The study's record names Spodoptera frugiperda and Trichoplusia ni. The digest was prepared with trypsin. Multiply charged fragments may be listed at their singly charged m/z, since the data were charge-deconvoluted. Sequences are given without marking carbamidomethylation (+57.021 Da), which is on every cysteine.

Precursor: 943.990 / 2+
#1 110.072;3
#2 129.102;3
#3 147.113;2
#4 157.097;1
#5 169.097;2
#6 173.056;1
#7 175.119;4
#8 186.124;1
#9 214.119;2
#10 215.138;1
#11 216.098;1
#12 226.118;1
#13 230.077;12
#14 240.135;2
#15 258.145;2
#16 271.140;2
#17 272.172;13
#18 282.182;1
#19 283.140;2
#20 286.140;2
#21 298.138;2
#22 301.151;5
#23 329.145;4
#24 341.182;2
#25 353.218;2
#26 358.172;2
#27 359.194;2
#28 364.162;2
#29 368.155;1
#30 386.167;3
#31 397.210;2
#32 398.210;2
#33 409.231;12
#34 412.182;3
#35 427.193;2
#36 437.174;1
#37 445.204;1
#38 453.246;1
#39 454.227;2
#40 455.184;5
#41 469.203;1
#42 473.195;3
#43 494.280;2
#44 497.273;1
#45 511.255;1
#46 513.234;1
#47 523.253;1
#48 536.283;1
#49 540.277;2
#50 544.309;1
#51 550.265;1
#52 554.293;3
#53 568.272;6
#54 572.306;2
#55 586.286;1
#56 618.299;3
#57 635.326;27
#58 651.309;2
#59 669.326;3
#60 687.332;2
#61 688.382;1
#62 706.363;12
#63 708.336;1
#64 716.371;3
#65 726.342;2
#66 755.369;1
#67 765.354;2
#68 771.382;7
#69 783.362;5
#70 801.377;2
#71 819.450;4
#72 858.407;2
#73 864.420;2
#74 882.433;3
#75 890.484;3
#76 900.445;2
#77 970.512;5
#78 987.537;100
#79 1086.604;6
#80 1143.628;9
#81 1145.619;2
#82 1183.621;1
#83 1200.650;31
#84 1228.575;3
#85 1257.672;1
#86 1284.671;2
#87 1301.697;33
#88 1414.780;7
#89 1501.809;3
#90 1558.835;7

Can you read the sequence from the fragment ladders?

Precursor at m/z 943.990 and 2+, hence neutral mass 1885.965 Da.

y series, read from the C-terminus, beginning at water plus a proton (19.018):
y1 175.119: +156.101 = R
y2 272.172: +97.053 = P
y3 409.231: +137.059 = H
y5 635.326: +226.095 = a gap, perhaps E + P
y6 706.363: +71.037 = A
y7 819.450: +113.087 = L/I
y8 890.484: +71.034 = A
y9 987.537: +97.053 = P
y10 1086.604: +99.067 = V
y11 1143.628: +57.024 = G
y12 1200.650: +57.022 = G
y13 1301.697: +101.047 = T
y14 1414.780: +113.083 = L/I
y15 1501.809: +87.029 = S
y16 1558.835: +57.026 = G
Step from the last y ion to MH+: 328.14 = an unassigned stretch

b-ion series, N-terminus onward, starting at 1.007 (a proton):
b2 173.056: +172.049 = a gap, perhaps D + G
b3 230.077: +57.021 = G
b4 329.145: +99.068 = V
b5 386.167: +57.022 = G
b6 473.195: +87.028 = S
b7 586.286: +113.091 = L/I
b8 687.332: +101.046 = T
b 801.377: +114.045 = possibly N, or G + G
b 900.445: +99.068 = V

Reading, N- to C-terminus: <gap 172.049>GVGSLTGGVPALA<gap 226.095>HPR (unresolved stretches are given as masses). L is written for L/I.

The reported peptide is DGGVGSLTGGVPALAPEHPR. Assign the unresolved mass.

- DG: calculated 172.048, observed 172.049
- PE: calculated 226.095, observed 226.095
Total: 1885.965 Da calculated, 1885.965 Da from the precursor.

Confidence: near certain
Ion assignments: {"y1": 175.119, "y2": 272.172, "y3": 409.231, "y5": 635.326, "y6": 706.363, "y7": 819.450, "y8": 890.484, "y9": 987.537, "y10": 1086.604, "y11": 1143.628, "y12": 1200.650, "y13": 1301.697, "y14": 1414.780, "y15": 1501.809, "y16": 1558.835, "b2": 173.056, "b3": 230.077, "b4": 329.145, "b5": 386.167, "b6": 473.195, "b7": 586.286, "b8": 687.332, "b10": 801.377, "b11": 900.445, "y5-17": 618.299, "y9-17": 970.512, "y12-17": 1183.621, "y13-17": 1284.671, "b5-18": 368.155, "b7-18": 568.272, "b8-18": 669.326, "b9-18": 726.342, "b10-18": 783.362, "b11-18": 882.433, "a4": 301.151, "a5": 358.172, "a6": 445.204, "GV-28 internal": 129.102, "GV internal": 157.097, "PA internal": 169.097, "GGV internal": 214.119, "LT internal": 215.138, "TGG internal": 216.098, "GSL-18 internal": 240.135, "GSL internal": 258.145, "GGVG internal": 271.140, "PAL internal": 282.182, "APE internal": 298.138, "PALA internal": 353.218, "GSLT internal": 359.194, "PEH internal": 364.162, "imm H": 110.072}